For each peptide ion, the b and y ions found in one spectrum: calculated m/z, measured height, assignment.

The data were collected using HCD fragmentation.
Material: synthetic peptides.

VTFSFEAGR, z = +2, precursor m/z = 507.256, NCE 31
175.119[41] y1, 201.123[100] b2
232.140[1] y2, 290.148[1] y5 2+
303.178[9] y3, 348.192[1] b3
432.220[8] y4, 579.289[12] y5
582.292[2] b5, 666.321[29] y6
813.389[41] y7, 914.437[11] y8

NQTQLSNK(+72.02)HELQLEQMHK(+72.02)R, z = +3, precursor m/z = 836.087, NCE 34
175.119[41] y1, 243.109[100] b2
256.651[2] y3 2+, 344.156[20] b3
375.235[27] y2, 386.200[13] y5 2+
450.721[3] y6 2+, 472.215[8] b4
507.263[7] y7 2+, 512.294[41] y3
585.299[5] b5, 627.835[4] y9 2+
643.334[37] y4, 683.341[3] b11 2+
692.356[3] y10 2+, 760.886[40] y11 2+
771.393[55] y5, 786.374[7] b7
860.944[23] y12 2+, 900.436[69] y6
917.965[18] y13 2+, 932.463[12] b15 2+
961.481[77] y14 2+, 1013.520[71] y7
1018.023[65] y15 2+, 1082.052[14] y16 2+
1123.549[28] b9, 1132.576[75] y17 2+
1141.578[53] y8, 1252.592[4] b10
1254.662[66] y9, 1365.676[10] b11
1383.705[62] y10, 1520.764[37] y11
1720.880[6] y12, 1921.955[3] y14

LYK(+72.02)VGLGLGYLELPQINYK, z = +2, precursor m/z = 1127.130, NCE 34
147.113[6] y1, 277.155[10] b2
310.176[7] y2, 424.219[23] y3
477.271[51] b3, 537.303[14] y4
576.339[3] b4, 633.361[4] b5
665.362[3] y5, 762.414[100] y6
803.466[2] b7, 875.499[16] y7
1004.541[9] y8, 1117.625[9] y9
1280.688[4] y10, 1337.710[14] y11
1450.794[3] y12, 1507.816[10] y13
1620.900[2] y14, 1677.921[8] y15
1776.990[2] y16

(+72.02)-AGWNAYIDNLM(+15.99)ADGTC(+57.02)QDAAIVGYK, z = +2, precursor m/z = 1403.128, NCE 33
147.113[32] y1, 310.176[28] y2
367.198[100] y3, 466.266[87] y4
579.350[40] y5, 650.387[24] y6
721.424[28] y7, 836.451[12] y8
964.510[7] y9, 1282.610[5] y12